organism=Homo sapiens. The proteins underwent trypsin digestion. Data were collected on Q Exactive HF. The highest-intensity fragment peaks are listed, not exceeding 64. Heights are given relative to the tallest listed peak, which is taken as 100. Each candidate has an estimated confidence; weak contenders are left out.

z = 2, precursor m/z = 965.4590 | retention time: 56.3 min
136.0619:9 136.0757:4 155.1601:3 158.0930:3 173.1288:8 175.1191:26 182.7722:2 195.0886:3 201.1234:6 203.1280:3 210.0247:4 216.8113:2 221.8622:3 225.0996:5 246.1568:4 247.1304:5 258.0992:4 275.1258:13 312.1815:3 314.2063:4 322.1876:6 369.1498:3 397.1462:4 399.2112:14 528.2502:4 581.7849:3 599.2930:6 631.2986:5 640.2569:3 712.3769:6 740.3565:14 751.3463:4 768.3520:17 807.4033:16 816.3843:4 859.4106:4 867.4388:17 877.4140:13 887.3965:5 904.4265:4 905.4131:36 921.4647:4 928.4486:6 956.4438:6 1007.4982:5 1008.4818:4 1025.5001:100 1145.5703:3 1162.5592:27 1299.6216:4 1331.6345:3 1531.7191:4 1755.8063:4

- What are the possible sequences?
  * SLLDSDHHPSEIAESHR - 99%

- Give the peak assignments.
  y9	1025.5001
b8	905.4131
y10	1162.5592
y1	175.1191
b7	768.3520
y3	399.2112
a7	740.3565
internal HH	275.1258
a8	877.4140
a2	173.1288
b2	201.1234
y8	928.4486
precursor-H2O++	956.4438
y6	712.3769
y5	599.2930
internal HH-CO	247.1304
b8-H2O	887.3965
internal SH	225.0996
b6	631.2986
y9-H2O	1007.4982
b16	1755.8063
y13++	751.3463
y11	1299.6216
b14	1531.7191
y9-NH3	1008.4818
b3	314.2063
y4	528.2502
b12	1331.6345
y2	312.1815
y1-NH3	158.0930
y10++	581.7849